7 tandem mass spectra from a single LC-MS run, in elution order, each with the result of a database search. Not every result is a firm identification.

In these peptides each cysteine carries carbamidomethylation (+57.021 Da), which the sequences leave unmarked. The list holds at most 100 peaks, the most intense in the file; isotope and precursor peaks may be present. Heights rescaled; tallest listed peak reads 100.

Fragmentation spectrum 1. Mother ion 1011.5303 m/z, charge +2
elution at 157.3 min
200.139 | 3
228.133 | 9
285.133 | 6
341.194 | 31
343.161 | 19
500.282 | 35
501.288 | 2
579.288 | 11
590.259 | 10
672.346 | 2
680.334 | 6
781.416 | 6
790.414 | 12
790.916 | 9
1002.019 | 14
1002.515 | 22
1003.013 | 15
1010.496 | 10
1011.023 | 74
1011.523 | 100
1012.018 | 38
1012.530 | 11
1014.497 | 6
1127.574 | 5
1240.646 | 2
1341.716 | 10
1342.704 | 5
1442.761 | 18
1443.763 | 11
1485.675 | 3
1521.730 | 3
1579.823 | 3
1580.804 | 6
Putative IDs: {"NIDVHTTLIDQVMTVHGK as its M+1 isotope": "99%"}
Explained intensity: 82%
Identified fragments: 200.139 is a2 | 228.133 is b2 | 341.194 is y3 | 343.161 is b3 | 579.288 is b5 | 672.346 is y6 | 680.334 is b6 | 781.416 is y14-H2O^2 | 790.414 is y14^2 | 790.916 is y14^2 isotope | 1002.019 is prec-H2O^2 | 1002.515 is prec-NH3^2 | 1003.013 is prec-NH3^2 isotope | 1011.023 is prec^2 | 1011.523 is prec^2 isotope | 1012.018 is prec^2 2nd isotope | 1014.497 is y9 | 1127.574 is y10 | 1341.716 is y12 | 1442.761 is y13 | 1443.763 is y13 isotope | 1579.823 is y14

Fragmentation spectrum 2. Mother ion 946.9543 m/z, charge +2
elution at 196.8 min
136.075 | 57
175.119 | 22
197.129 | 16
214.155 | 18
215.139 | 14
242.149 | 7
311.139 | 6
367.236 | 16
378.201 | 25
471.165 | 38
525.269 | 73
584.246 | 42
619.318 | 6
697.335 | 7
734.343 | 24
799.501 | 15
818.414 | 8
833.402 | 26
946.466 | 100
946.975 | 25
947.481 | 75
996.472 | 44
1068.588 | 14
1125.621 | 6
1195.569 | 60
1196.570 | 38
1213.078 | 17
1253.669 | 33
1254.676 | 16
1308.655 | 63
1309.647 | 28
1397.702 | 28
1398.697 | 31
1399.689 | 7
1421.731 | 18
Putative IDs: {"SDMHLLGGLCFICVNR as its M+1 isotope": "80%", "ADM(+15.99)HLLGGLCFICVNR as its M+1 isotope": "10%"}
Identified fragments for the first candidate: 175.119 is y1 | 471.165 is b4 | 584.246 is b5 | 697.335 is b6 | 1195.569 is y10 | 1196.570 is y10 isotope | 1308.655 is y11 | 1309.647 is y11 isotope | 1421.731 is y12

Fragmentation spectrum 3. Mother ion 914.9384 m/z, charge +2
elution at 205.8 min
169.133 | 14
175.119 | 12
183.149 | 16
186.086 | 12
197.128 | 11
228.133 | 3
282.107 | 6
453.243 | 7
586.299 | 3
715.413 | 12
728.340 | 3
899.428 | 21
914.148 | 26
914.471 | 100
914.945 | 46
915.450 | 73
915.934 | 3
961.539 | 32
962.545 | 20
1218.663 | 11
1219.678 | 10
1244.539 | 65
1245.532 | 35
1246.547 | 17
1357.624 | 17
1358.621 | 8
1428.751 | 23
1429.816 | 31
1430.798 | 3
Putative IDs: {"ANLTAIGCQPMFMFAR as its M+1 isotope": "90%"}
Explained intensity: 28%
Identified fragments: 175.119 is y1 | 186.086 is b2 | 228.133 is int NL | 453.243 is b5-H2O | 899.428 is y7 | 1244.539 is y10 | 1245.532 is y10 isotope | 1357.624 is y11 | 1358.621 is y11 isotope

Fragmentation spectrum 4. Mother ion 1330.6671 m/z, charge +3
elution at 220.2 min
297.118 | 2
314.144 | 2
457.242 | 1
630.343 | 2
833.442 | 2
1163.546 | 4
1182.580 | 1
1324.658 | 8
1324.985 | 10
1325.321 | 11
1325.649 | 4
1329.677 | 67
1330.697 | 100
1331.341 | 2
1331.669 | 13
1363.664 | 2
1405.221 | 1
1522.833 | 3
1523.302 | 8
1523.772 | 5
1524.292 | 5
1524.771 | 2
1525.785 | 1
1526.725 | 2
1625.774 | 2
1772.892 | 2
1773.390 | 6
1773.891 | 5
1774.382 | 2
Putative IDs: {"QGQMPAQAEIQGNDKVHLLAAYVYSLSQDGSAEAVTAK as its M+1 isotope": "60%"}
Identified fragments: 297.118 is b3-NH3 | 314.144 is b3 | 1163.546 is y12 | 1182.580 is b22^2 | 1324.658 is prec-NH3^3 | 1324.985 is prec-NH3^3 isotope | 1325.321 is prec-NH3^3 2nd isotope | 1325.649 is prec-NH3^3 3rd isotope | 1363.664 is y14 | 1526.725 is y15 | 1772.892 is y34^2 | 1773.390 is y34^2 isotope | 1773.891 is y34^2 2nd isotope | 1774.382 is y34^2 3rd isotope

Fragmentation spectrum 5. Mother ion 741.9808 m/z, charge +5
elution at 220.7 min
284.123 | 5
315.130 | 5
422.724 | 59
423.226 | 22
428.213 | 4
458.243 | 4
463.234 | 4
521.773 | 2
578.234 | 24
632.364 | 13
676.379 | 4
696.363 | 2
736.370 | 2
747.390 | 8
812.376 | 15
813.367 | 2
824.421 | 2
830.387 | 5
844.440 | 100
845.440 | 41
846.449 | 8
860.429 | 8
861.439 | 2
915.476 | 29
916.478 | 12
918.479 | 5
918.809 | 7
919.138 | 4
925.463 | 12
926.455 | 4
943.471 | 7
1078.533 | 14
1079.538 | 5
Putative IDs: {"TLAENEATIVAELNAVQGKPADIGGYYAPDAELTAK as its M+2 isotope": "55%"}
Identified fragments: 284.123 is int PAD | 315.130 is int AEN | 422.724 is y8^2 | 423.226 is y8^2 isotope | 428.213 is int LAEN | 458.243 is y9^2 | 632.364 is y6 | 747.390 is y7 | 812.376 is b8-H2O | 813.367 is b8-NH3 | 830.387 is b8 | 844.440 is y8 | 845.440 is y8 isotope | 846.449 is y8 2nd isotope | 915.476 is y9 | 916.478 is y9 isotope | 925.463 is b9-H2O | 943.471 is b9 | 1078.533 is y10 | 1079.538 is y10 isotope

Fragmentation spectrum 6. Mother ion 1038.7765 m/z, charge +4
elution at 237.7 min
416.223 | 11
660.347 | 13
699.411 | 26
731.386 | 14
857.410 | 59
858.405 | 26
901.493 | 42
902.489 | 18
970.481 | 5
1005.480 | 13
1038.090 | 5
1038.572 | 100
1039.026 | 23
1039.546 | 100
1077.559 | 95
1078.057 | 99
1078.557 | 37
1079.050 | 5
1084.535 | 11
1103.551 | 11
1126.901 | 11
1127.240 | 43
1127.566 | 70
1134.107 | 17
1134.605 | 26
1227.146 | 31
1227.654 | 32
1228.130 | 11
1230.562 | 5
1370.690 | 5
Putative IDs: {"GQSLMQKPPVESMDGLWLPHERETVGSFLGLAMIGSPR as its M+1 isotope": "55%"}
Identified fragments: 416.223 is y4 | 660.347 is y6 | 731.386 is y7 | 901.493 is y9 | 902.489 is y9 isotope | 1077.559 is y20^2 | 1078.057 is y20^2 isotope | 1078.557 is y20^2 2nd isotope | 1079.050 is y20^2 3rd isotope | 1126.901 is y31^3 | 1127.240 is y31^3 isotope | 1127.566 is y31^3 2nd isotope | 1134.107 is y21^2 | 1134.605 is y21^2 isotope | 1227.146 is y22^2 | 1227.654 is y22^2 isotope

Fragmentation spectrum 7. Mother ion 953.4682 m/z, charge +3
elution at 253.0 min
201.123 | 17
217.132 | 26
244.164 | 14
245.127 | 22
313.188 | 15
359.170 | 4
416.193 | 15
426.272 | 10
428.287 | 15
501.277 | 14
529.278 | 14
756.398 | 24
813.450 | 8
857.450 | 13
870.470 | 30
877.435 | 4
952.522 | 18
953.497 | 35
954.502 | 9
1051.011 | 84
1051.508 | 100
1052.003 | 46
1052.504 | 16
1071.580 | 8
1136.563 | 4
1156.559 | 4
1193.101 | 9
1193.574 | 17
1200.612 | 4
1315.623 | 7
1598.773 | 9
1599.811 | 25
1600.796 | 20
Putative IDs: {"DIPFN(+0.98)GLPWFFDHAETITPQNIER": "60%", "DIPFNGLPWFFDHAETITPQNIER as its M+1 isotope": "25%"}
Identified fragments for the first candidate: 201.123 is a2 | 217.132 is int PF-CO | 245.127 is int PF | 756.398 is y6 | 857.450 is y7 | 1051.011 is y17^2 | 1051.508 is y17^2 isotope | 1052.003 is y17^2 2nd isotope | 1052.504 is y17^2 3rd isotope | 1071.580 is y9 | 1193.574 is y20^2 | 1200.612 is y10 | 1315.623 is y22^2

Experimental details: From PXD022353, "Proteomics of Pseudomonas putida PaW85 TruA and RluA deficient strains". Sample from Pseudomonas putida KT2440. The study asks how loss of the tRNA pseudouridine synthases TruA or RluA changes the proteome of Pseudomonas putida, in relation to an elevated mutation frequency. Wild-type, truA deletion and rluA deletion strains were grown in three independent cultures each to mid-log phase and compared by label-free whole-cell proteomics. Experimental condition: strain: PaW85 (KT2440 isogenic); material: whole cells; genotype: wild type; medium: M9 glucose + casamino acids; time: mid-log phase. Protease used: trypsin. MS/MS acquired on LTQ Orbitrap XL.